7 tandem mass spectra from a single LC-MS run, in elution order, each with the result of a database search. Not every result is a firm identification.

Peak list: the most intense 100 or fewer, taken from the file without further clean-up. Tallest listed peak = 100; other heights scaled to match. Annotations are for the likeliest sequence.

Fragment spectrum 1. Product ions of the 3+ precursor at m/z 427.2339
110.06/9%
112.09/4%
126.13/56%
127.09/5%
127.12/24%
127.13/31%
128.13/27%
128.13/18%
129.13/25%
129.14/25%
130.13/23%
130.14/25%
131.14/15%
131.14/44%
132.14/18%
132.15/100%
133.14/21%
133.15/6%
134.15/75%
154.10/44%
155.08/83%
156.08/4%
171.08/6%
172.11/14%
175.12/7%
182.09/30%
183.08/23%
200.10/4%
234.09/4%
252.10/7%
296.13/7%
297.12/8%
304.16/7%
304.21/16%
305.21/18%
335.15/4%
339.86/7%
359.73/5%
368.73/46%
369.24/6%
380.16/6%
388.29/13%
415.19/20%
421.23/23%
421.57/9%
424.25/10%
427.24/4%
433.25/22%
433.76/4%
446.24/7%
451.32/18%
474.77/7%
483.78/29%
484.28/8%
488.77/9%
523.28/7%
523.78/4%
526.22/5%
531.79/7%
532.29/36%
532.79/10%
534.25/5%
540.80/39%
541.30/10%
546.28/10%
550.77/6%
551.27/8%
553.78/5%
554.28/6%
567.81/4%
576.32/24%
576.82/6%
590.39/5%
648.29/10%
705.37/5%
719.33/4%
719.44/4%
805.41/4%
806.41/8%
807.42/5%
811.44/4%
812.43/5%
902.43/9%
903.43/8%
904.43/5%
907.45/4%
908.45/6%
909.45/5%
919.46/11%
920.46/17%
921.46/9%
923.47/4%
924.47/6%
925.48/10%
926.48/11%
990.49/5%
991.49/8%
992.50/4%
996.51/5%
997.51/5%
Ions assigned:
ion	m/z
y1	451.32
y2 2+	304.21
y3 2+	368.73
y4 2+	433.25
y5 2+	483.78
y6 2+	540.80
y7 2+	576.32
b2	200.10
b4	415.19
y2-NH3	590.39
y3-NH3	719.44
y3-H2O 2+	359.73
y4-H2O 2+	424.25
y5-H2O 2+	474.77
y6-H2O 2+	531.79
y6-NH3 2+	532.29
y7-NH3 2+	567.81
b2-H2O	182.09
b2-NH3	183.08
b3-H2O	296.13
b3-NH3	297.12
b5-H2O	526.22
a2	172.11
parent-H2O 3+	421.23
imm. R-NH3	112.09
cleaved tag	305.21
reporter	126.13
reporter	127.12
reporter	127.13
reporter	128.13
reporter	128.13
reporter	129.13
reporter	129.14
reporter	130.13
reporter	130.14
reporter	131.14
reporter	131.14
reporter	132.14
reporter	132.15
reporter	133.14
reporter	133.15
reporter	134.15
y3 2+ iso1	369.24
parent-H2O 3+ iso1	421.57
y4 2+ iso1	433.76
y5 2+ iso1	484.28
y6-NH3 2+ iso1	532.79
y6 2+ iso1	541.30
y7 2+ iso1	576.82
Proposed sequence: QANTEERK[TMTpro] - 99%
Molecular formula: C46[13C]7H91N15[15N]2O19; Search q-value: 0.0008; Measured neutral mass: 1278.680 Da; Residues whose order the peaks leave open: none

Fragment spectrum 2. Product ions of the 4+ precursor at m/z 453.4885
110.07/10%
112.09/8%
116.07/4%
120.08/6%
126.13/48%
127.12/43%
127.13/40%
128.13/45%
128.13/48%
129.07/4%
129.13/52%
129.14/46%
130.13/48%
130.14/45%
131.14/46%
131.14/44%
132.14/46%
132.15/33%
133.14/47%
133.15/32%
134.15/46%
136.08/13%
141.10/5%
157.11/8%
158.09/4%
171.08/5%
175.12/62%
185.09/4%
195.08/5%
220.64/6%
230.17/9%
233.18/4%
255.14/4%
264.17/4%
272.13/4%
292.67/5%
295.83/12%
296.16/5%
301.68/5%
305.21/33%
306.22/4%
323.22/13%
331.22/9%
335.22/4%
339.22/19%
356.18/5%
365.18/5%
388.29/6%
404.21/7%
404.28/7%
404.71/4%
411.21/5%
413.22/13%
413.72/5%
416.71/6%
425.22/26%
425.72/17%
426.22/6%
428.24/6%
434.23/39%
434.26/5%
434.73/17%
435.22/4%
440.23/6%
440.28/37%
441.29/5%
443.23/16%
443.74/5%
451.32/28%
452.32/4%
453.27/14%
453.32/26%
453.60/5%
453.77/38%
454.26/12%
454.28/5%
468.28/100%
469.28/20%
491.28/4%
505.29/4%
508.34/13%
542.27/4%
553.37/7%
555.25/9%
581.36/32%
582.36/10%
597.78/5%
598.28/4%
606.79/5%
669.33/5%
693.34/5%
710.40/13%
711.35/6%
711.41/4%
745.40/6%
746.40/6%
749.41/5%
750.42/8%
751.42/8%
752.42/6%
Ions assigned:
ion	m/z
y1	175.12
y2	331.22
y4 2+	301.68
y7 2+	443.23
y7 3+	295.83
b1	468.28
b2	581.36
b3	710.40
y1-H2O	157.11
y1-NH3	158.09
y3-H2O	428.24
y4-H2O 2+	292.67
y7-H2O 2+	434.23
y7-NH3 2+	434.73
y9-H2O 2+	542.27
y10-H2O 2+	606.79
a1	440.28
a2	553.37
int(N[Deamidated]R)	272.13
int(PAN[Deamidated]R)	440.23
int(PAN[Deamidated]RD)	555.25
int(PAN[Deamidated]RDR)	711.35
imm. R-NH3	112.09
imm. Y	136.08
cleaved tag	305.21
reporter	126.13
reporter	127.12
reporter	127.13
reporter	128.13
reporter	128.13
reporter	129.13
reporter	129.14
reporter	130.13
reporter	130.14
reporter	131.14
reporter	131.14
reporter	132.14
reporter	132.15
reporter	133.14
reporter	133.15
reporter	134.15
y7 3+ iso1	296.16
cleaved tag iso1	306.22
y7-NH3 2+ iso1	435.22
a1 iso1	441.29
y7 2+ iso1	443.74
b1 iso1	469.28
b2 iso1	582.36
b3 iso1	711.41
Proposed sequence: [TMTpro]-YIETDPAN[Deamidated]RDRR - 90%
Molecular formula: C70[13C]7H124N22[15N]2O26; Measured neutral mass: 1809.925 Da; Residues whose order the peaks leave open: T4-D5, P6-N8, R9-D10

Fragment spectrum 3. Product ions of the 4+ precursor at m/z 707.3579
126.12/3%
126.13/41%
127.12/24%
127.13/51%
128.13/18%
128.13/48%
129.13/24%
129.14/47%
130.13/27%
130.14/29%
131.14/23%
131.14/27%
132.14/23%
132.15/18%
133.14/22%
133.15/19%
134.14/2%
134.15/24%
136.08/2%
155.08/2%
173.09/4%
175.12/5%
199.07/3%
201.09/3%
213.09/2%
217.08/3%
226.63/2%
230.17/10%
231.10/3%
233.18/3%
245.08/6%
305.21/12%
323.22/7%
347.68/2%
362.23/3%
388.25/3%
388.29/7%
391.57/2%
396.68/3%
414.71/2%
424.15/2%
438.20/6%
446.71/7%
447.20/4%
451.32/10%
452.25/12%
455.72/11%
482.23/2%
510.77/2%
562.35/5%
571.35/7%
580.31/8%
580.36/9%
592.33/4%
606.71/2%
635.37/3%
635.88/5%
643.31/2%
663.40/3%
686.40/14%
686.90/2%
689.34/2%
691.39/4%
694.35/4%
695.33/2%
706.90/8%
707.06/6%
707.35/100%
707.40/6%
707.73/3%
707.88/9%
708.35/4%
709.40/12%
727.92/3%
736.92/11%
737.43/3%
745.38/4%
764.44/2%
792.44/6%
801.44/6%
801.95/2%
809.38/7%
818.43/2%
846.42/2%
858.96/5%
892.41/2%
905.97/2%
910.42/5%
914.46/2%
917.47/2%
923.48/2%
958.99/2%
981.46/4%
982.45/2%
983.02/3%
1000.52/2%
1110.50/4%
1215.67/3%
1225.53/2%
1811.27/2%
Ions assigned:
ion	m/z
y1	451.32
y2	580.36
y3	709.40
y4 2+	571.35
y5 2+	635.88
y6 2+	686.40
y7 2+	736.92
y8 2+	801.44
y9 2+	858.96
y10 2+	923.48
y11 2+	958.99
b1	452.25
b2	580.31
b3	694.35
b4	809.38
b5	910.42
b6	981.46
b7	1110.50
b8	1225.53
y2-H2O	562.35
y3-H2O	691.39
y7-H2O 2+	727.92
y8-H2O 2+	792.44
y12-H2O 2+	1000.52
b4-CH4SO	745.38
b5-CH4SO	846.42
b5-H2O	892.41
parent 4+	707.35
int(TA-H2O)	155.08
int(TA)	173.09
int(DT-H2O)	199.07
int(AE)	201.09
int(ET-H2O)	213.09
int(DT)	217.08
int(ET)	231.10
int(EN[Deamidated])	245.08
int(TEK[TMTpro])	663.40
int(TTEK[TMTpro])	764.44
cleaved tag	305.21
reporter	126.12
reporter	126.13
reporter	127.12
reporter	127.13
reporter	128.13
reporter	128.13
reporter	129.13
reporter	129.14
reporter	130.13
reporter	130.14
reporter	131.14
reporter	131.14
reporter	132.14
reporter	132.15
reporter	133.14
reporter	133.15
reporter	134.14
reporter	134.15
y6 2+ iso1	686.90
y7 2+ iso1	737.43
y8 2+ iso1	801.95
Proposed sequence: [TMTpro]-M[Oxidation]QNDTAEN[Deamidated]ETTEK[TMTpro]EEK[TMTpro] - 99%
Molecular formula: C98[13C]21H195N23[15N]6O46S; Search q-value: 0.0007; Measured neutral mass: 2825.402 Da; Residues whose order the peaks leave open: none

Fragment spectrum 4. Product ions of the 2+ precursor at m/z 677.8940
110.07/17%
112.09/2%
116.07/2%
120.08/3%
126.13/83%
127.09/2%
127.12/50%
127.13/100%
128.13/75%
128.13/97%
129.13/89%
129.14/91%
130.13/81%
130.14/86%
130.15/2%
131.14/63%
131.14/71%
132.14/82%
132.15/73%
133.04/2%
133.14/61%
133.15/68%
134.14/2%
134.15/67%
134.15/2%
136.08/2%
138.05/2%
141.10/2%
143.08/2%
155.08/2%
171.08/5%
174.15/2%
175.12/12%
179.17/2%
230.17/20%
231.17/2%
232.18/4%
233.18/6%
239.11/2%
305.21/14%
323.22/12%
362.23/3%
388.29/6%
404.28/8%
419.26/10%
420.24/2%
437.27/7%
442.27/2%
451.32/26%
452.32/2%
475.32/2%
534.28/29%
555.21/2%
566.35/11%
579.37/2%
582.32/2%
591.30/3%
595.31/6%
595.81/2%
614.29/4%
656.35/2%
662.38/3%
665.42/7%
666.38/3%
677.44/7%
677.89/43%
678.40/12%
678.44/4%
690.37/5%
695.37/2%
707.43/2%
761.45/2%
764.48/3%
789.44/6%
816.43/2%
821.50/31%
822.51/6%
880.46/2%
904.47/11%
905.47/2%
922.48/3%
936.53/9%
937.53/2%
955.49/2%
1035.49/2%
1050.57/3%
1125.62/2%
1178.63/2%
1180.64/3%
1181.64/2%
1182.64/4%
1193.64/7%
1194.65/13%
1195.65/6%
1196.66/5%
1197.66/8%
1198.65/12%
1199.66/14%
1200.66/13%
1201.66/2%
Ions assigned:
ion	m/z
y1	451.32
y2	566.35
y3	665.42
y4	764.48
y5	821.50
y6	936.53
b1	419.26
b2	534.28
b3	591.30
b4	690.37
b5	789.44
b6	904.47
a4	662.38
a5	761.45
parent 2+	677.89
cleaved tag	305.21
reporter	126.13
reporter	127.12
reporter	127.13
reporter	128.13
reporter	128.13
reporter	129.13
reporter	129.14
reporter	130.13
reporter	130.14
reporter	130.15
reporter	131.14
reporter	131.14
reporter	132.14
reporter	132.15
reporter	133.14
reporter	133.15
reporter	134.14
reporter	134.15
reporter	134.15
y1 iso1	452.32
parent 2+ iso1	678.40
y5 iso1	822.51
b6 iso1	905.47
y6 iso1	937.53
Proposed sequence: [TMTpro]-NN[Deamidated]GVVDK[TMTpro] - 98%
Molecular formula: C46[13C]14H101N11[15N]4O19; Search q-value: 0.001; Measured neutral mass: 1353.773 Da; Residues whose order the peaks leave open: none

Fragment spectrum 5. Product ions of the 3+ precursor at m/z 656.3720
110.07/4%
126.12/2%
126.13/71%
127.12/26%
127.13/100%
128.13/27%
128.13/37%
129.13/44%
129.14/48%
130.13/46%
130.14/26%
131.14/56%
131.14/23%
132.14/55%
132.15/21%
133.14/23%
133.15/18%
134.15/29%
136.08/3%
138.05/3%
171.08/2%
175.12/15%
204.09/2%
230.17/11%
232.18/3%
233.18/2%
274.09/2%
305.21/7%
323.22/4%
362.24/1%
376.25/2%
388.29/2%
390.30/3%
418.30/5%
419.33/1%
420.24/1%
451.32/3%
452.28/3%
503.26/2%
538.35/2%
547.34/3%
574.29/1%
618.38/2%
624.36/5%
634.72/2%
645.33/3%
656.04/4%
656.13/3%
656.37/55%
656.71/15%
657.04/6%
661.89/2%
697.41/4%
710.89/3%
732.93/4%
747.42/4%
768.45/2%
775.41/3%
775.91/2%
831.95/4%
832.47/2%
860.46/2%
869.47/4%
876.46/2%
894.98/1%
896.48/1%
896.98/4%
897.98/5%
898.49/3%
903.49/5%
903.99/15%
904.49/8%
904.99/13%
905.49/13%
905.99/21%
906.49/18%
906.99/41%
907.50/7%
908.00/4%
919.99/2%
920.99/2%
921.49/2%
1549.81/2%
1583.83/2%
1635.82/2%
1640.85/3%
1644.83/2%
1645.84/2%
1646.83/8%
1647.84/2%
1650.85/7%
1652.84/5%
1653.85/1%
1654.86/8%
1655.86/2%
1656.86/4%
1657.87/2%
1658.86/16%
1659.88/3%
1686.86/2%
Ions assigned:
ion	m/z
y1	175.12
y4	503.26
y5	574.29
y6	645.33
y10 2+	710.89
y11	1549.81
y11 2+	775.41
b1	418.30
b2	547.34
b3	618.38
b4	747.42
b6 2+	661.89
b7 2+	697.41
b8 2+	732.93
b9 2+	768.45
b10 2+	832.47
a1	390.30
parent 3+	656.37
cleaved tag	305.21
reporter	126.12
reporter	126.13
reporter	127.12
reporter	127.13
reporter	128.13
reporter	128.13
reporter	129.13
reporter	129.14
reporter	130.13
reporter	130.14
reporter	131.14
reporter	131.14
reporter	132.14
reporter	132.15
reporter	133.14
reporter	133.15
reporter	134.15
parent 3+ iso1	656.71
parent 3+ iso2	657.04
y11 2+ iso1	775.91
Proposed sequence: [TMTpro]-IEAEE[Methyl]K[TMTpro]AAAQER - 90%
Molecular formula: C72[13C]14H145N19[15N]4O28; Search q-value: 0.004; Measured neutral mass: 1966.094 Da; Residues whose order the peaks leave open: E5-K6

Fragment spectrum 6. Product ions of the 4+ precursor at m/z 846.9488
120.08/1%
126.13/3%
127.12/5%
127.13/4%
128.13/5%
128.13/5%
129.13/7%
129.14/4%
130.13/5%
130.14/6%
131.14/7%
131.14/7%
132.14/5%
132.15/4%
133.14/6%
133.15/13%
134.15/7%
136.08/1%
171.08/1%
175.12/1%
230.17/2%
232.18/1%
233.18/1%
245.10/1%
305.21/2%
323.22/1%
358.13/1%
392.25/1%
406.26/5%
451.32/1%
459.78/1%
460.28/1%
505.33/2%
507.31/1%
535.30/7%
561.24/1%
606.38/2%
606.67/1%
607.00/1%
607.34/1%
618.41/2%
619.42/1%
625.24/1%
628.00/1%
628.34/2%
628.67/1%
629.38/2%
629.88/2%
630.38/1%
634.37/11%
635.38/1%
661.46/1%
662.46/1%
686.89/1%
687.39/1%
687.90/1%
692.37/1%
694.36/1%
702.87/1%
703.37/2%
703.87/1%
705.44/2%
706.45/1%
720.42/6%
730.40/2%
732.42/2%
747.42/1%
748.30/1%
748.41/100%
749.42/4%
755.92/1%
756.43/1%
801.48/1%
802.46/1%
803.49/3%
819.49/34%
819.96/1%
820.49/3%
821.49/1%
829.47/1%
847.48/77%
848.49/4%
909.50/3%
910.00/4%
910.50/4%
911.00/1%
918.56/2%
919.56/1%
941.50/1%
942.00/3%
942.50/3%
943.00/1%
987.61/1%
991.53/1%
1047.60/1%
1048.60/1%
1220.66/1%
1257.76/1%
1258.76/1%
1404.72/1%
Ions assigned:
ion	m/z
y1	451.32
y3	661.46
y6	987.61
y8	1257.76
y8 2+	629.38
y9 2+	686.89
y13 2+	941.50
y13 3+	628.00
b1	392.25
b2	505.33
b3	618.41
b4	705.44
b5	819.49
b6	918.56
b7	1047.60
b11	1404.72
y13-CH4SO 2+	909.50
b5-H2O	801.48
b5-NH3	802.46
int(GDNA)	358.13
int(PM[Oxidation]QHN[Deamidated])	625.24
cleaved tag	305.21
reporter	126.13
reporter	127.12
reporter	127.13
reporter	128.13
reporter	128.13
reporter	129.13
reporter	129.14
reporter	130.13
reporter	130.14
reporter	131.14
reporter	131.14
reporter	132.14
reporter	132.15
reporter	133.14
reporter	133.15
reporter	134.15
b3 iso1	619.42
y8 2+ iso1	629.88
y8 2+ iso2	630.38
y3 iso1	662.46
y9 2+ iso1	687.39
y9 2+ iso2	687.90
b4 iso1	706.45
b5 iso1	820.49
b5 iso2	821.49
y13-CH4SO 2+ iso1	910.00
y13-CH4SO 2+ iso2	910.50
y13-CH4SO 2+ iso3	911.00
b6 iso1	919.56
b7 iso1	1048.60
y8 iso1	1258.76
Proposed sequence: [TMTpro]-SLLSNVEGDNAVPM[Oxidation]QHN[Deamidated]NRPTQPLK[TMTpro] - 50% or [TMTpro]-SLLSNVEGDNAVP[Oxidation]MQHN[Deamidated]NRPTQPLK[TMTpro] - 20% or [TMTpro]-SLLSNVEGDNAVPM[Oxidation]QHNN[Deamidated]RPTQPLK[TMTpro] - 10%
Measured neutral mass: 3383.766 Da

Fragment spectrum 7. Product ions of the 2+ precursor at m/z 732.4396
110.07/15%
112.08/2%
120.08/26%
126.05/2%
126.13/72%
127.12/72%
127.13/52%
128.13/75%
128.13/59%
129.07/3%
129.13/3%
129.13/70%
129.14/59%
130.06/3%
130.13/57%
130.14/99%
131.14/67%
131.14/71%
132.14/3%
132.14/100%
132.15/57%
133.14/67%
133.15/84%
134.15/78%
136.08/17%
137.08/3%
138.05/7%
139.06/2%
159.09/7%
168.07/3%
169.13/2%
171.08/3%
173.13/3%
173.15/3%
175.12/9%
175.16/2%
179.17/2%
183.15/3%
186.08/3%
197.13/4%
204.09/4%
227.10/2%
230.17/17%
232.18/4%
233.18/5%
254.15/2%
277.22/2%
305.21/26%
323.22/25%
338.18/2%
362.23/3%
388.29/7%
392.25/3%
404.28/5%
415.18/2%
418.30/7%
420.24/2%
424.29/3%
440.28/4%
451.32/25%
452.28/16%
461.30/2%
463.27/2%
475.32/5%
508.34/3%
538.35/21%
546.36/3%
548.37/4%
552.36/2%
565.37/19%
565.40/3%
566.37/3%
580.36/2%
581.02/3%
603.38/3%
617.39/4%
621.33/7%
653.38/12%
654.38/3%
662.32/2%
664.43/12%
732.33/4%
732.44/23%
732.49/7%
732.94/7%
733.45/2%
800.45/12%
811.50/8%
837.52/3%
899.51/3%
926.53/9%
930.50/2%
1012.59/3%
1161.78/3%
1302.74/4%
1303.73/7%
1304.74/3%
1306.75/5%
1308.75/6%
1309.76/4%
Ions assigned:
ion	m/z
y1	451.32
y2	538.35
y3	653.38
y4	800.45
y5	899.51
y6	1012.59
b1	452.28
b2	565.37
b3	664.43
b4	811.50
b5	926.53
a1	424.29
parent 2+	732.44
imm. F	120.08
cleaved tag	305.21
reporter	126.13
reporter	127.12
reporter	127.13
reporter	128.13
reporter	128.13
reporter	129.13
reporter	129.13
reporter	129.14
reporter	130.13
reporter	130.14
reporter	131.14
reporter	131.14
reporter	132.14
reporter	132.14
reporter	132.15
reporter	133.14
reporter	133.15
reporter	134.15
b2 iso1	566.37
y3 iso1	654.38
parent 2+ iso1	732.94
parent 2+ iso2	733.45
Proposed sequence: [TMTpro]-FLVFN[Deamidated]SK[TMTpro] - 99%
Molecular formula: C58[13C]14H112N10[15N]4O17; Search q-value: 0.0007; Measured neutral mass: 1462.865 Da; Residues whose order the peaks leave open: none

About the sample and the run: The sample was taken from Homo sapiens. Digestion: trypsin. Spectra were recorded on Orbitrap Exploris 480 using HCD fragmentation.